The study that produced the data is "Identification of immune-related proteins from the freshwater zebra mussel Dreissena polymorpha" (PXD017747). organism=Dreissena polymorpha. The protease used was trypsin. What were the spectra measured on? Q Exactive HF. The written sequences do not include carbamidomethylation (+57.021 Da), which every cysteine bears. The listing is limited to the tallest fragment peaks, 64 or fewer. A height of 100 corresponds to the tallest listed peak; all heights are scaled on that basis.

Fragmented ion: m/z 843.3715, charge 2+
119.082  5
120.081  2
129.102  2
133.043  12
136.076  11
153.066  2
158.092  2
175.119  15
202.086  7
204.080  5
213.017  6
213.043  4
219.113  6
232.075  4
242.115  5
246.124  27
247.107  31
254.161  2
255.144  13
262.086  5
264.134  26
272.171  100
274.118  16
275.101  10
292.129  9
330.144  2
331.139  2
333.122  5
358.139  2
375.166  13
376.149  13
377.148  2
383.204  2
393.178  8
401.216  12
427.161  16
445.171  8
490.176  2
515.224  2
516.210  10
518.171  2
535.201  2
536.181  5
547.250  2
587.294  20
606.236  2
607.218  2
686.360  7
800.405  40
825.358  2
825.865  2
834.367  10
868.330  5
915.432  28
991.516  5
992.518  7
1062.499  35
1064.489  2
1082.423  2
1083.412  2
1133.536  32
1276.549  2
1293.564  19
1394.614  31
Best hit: QYTCAFDNVWEPR
Estimated confidence: 0.99
Also possible: none found
Formula: C75H104N20O23S
Calculated monoisotopic mass: 1684.7304 Da
Precursor error: -1.2 ppm
Matched intensity: 78%
Bond coverage: 11 of 12
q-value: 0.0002
Neutral mass: 1684.728 Da
Residues the ladder does not order: Q1-Y2
Ions assigned:
272.171 y2
800.405 y6
1062.499 y8
1133.536 y9
1394.614 y11
915.432 y7
264.134 a2
587.294 y4
1293.564 y10
274.118 b2-H2O
175.119 y1
255.144 y2-NH3
375.166 b3-H2O
376.149 b3-NH3
401.216 y3
133.043 C(cam) immonium
136.076 Y immonium
834.367 precursor-H2O^2
275.101 b2-NH3
292.129 b2
393.178 b3
686.360 y5
219.113 int. AF
262.086 int. TC
536.181 b4-NH3
868.330 b7-H2O
204.080 int. CA-CO
333.122 int. TCA
232.075 int. CA
515.224 int. DNVW
1082.423 b9-NH3
120.081 F immonium
607.218 b5-NH3
535.201 b4-H2O
158.092 y1-NH3
606.236 b5-H2O
383.204 y3-H2O
254.161 y2-H2O
1276.549 y10-NH3
377.148 int. FDN